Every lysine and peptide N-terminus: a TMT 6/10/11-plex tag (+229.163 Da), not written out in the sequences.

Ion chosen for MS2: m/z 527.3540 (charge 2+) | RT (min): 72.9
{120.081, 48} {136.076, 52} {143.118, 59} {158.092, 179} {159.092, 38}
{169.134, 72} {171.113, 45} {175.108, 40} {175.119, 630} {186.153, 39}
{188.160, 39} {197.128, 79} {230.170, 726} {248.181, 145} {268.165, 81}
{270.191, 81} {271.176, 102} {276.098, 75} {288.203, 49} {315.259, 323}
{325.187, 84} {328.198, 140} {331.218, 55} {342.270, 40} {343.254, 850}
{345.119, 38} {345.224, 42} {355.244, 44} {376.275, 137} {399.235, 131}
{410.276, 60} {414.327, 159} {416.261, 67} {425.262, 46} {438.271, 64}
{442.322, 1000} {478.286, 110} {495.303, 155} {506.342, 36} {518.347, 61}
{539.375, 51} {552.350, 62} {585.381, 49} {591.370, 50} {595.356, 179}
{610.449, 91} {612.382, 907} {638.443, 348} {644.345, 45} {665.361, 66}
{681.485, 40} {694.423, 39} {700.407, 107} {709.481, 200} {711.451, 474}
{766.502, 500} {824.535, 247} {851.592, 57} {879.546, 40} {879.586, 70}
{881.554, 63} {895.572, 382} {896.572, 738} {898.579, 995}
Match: LVPNLLR
Match probability: 0.90
Chemical formula: C46[13C]4H89N12[15N]O11; Monoisotopic mass: 1052.6909 Da; Intensity explained: 56%; Bond coverage: 5 of 6; Observed mass: 1052.693 Da; Order not shown by the fragments: N4-L5
Fragment matches:
{120.081, 48}(n/a) {136.076, 52}(n/a) {143.118, 59}(n/a) {158.092, 179}(y1-NH3) {159.092, 38}(n/a)
{169.134, 72}(internal VP-CO) {171.113, 45}(n/a) {175.108, 40}(n/a) {175.119, 630}(y1) {186.153, 39}(n/a)
{188.160, 39}(n/a) {197.128, 79}(internal VP) {230.170, 726}(whole tag) {248.181, 145}(n/a) {268.165, 81}(n/a)
{270.191, 81}(y2-H2O) {271.176, 102}(y2-NH3) {276.098, 75}(n/a) {288.203, 49}(y2) {315.259, 323}(a1)
{325.187, 84}(internal PNL) {328.198, 140}(n/a) {331.218, 55}(n/a) {342.270, 40}(n/a) {343.254, 850}(b1)
{345.119, 38}(n/a) {345.224, 42}(n/a) {355.244, 44}(n/a) {376.275, 137}(n/a) {399.235, 131}(n/a)
{410.276, 60}(n/a) {414.327, 159}(a2) {416.261, 67}(n/a) {425.262, 46}(n/a) {438.271, 64}(internal PNLL)
{442.322, 1000}(b2) {478.286, 110}(n/a) {495.303, 155}(n/a) {506.342, 36}(n/a) {518.347, 61}(precursor-H2O++)
{539.375, 51}(b3) {552.350, 62}(n/a) {585.381, 49}(n/a) {591.370, 50}(n/a) {595.356, 179}(y5-NH3)
{610.449, 91}(n/a) {612.382, 907}(y5) {638.443, 348}(n/a) {644.345, 45}(n/a) {665.361, 66}(n/a)
{681.485, 40}(n/a) {694.423, 39}(y6-NH3) {700.407, 107}(n/a) {709.481, 200}(n/a) {711.451, 474}(y6)
{766.502, 500}(b5) {824.535, 247}(n/a) {851.592, 57}(a6) {879.546, 40}(n/a) {879.586, 70}(b6)
{881.554, 63}(n/a) {895.572, 382}(n/a) {896.572, 738}(n/a) {898.579, 995}(n/a)

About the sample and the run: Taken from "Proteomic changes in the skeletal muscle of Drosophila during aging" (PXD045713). Origin (species): Drosophila melanogaster. Experimental condition: run type: fraction series; strain: w1118; material: thorax (skeletal muscle), male; mixed conditions: age 1 week and 8 weeks; fraction: 12. The peptides result from digestion with trypsin. Instrument and fragmentation method: Orbitrap Fusion, HCD.